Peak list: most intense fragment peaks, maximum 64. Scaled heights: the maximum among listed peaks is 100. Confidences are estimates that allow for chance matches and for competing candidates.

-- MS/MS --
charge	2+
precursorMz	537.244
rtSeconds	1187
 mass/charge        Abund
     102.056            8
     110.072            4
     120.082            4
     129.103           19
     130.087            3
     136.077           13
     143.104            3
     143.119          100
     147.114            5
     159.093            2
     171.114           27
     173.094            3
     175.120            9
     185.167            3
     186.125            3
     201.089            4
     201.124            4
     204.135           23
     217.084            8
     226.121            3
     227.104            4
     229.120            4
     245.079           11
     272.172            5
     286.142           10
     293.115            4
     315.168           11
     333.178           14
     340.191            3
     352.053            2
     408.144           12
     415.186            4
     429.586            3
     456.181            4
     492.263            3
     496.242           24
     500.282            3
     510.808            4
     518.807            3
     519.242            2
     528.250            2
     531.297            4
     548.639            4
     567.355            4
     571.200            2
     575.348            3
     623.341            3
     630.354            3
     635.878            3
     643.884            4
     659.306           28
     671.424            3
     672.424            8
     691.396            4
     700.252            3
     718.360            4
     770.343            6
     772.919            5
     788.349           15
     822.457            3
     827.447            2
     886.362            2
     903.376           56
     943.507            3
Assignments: 147.114 (y1) | 204.135 (y2) | 333.178 (y3) | 496.242 (y4) | 659.306 (y5) | 788.349 (y6) | 903.376 (y7) | 171.114 (b2) | 286.142 (b3) | 415.186 (b4) | 129.103 (y1-H2O) | 130.087 (y1-NH3) | 186.125 (y2-H2O) | 315.168 (y3-H2O) | 770.343 (y6-H2O) | 143.119 (a2) | 201.124 (LD-CO internal) | 217.084 (DE-CO internal) | 229.120 (LD internal) | 245.079 (DE internal) | 293.115 (EY internal) | 408.144 (DEY internal) | 456.181 (EYY internal) | 102.056 (E immonium) | 136.077 (Y immonium)
Ranking: {"GLDEYYEGK": "very high"}
Formula: C48H68N10O18; Theoretical neutral mass: 1072.4713 Da; Intensity explained: 75%; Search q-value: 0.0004; Residues whose order the peaks leave open: G1-L2

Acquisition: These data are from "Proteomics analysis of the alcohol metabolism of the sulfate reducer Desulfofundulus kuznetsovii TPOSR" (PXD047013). Sample species: Desulfofundulus sp. TPOSR. Conditions of this sample: strain: TPOSR (DSM 110707); genome: GCF_011393055.1; material: cells; time: mid-exponential phase. The digesting enzyme was trypsin. The mass spectrometer used was Orbitrap Exploris 480, with HCD as the fragmentation method.